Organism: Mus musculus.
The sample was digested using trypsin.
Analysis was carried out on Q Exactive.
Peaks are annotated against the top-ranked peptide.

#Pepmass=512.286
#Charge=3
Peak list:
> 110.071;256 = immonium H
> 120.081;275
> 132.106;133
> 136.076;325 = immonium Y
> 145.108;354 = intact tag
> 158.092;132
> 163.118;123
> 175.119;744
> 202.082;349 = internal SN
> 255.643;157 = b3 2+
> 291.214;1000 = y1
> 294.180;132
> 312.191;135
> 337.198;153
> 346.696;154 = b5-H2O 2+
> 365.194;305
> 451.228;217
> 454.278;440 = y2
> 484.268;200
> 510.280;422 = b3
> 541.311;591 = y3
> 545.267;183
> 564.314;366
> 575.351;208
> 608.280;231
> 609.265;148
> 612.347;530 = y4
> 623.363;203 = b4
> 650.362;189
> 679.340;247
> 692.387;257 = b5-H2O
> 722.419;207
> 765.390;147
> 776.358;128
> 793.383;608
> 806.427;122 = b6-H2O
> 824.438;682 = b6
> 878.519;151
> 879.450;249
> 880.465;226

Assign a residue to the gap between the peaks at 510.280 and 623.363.
Taking the difference yields 113.083, in agreement with leucine or isoleucine (L/I), residue mass 113.084.

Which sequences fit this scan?
* (+144.10)-HLDLSNVASYK(+144.10) 0.99

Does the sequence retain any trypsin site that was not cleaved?
No site was missed.

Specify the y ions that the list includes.
y1, y2, y3 and y4.

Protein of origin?
Protein kinase C and casein kinase substrate in neurons protein 2 (Pacsin2, Q9WVE8), residues 254 to 264.